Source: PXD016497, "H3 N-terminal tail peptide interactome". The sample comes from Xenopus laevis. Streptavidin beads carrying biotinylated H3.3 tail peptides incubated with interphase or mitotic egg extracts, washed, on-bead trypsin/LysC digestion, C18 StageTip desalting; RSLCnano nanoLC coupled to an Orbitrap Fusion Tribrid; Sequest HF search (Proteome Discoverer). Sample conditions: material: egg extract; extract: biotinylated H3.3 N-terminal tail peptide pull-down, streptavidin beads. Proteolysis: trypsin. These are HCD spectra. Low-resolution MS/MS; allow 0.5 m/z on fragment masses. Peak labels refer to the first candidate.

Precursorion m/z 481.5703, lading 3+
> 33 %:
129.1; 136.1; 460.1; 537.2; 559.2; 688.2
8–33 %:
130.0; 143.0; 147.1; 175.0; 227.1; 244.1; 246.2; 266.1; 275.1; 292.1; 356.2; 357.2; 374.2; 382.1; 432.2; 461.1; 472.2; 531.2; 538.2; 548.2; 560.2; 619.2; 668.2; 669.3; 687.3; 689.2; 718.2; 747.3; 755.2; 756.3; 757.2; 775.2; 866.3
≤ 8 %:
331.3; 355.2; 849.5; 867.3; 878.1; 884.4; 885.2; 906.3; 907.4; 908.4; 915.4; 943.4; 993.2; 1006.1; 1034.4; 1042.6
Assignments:
147.1 → y1 +K
246.2 → y2 +V
374.2 → y3 +Q
537.2 → y4 +Y
668.2 → y5 +M
755.2 → y6 +S
884.4 → y7 +E
244.1 → b2 +SR
331.3 → b3 +S
460.1 → b4 +E
559.2 → b5 +V
688.2 → b6 +E
775.2 → b7 +S
906.3 → b8 +M
129.1 → y1-H2O
356.2 → y3-H2O
866.3 → y7-H2O
227.1 → b2-NH3
757.2 → b7-H2O
432.2 → a4
531.2 → a5
136.1 → imm(Y)
461.1 → b4 M+1
538.2 → y4 M+1
560.2 → b5 M+1
689.2 → b6 M+1
756.3 → y6 M+1
885.2 → y7 M+1
907.4 → b8 M+1
Match: SRSEVESMYQVK
Match confidence: confident, 99%
Molecular formula: C60H99N17O22S; Mass error: +1.3 ppm; Source protein: Keratin, type II cytoskeletal 8 (krt8.L, A0A974DRN8); Species: Xenopus laevis; Residues whose order the peaks leave open: S1-R2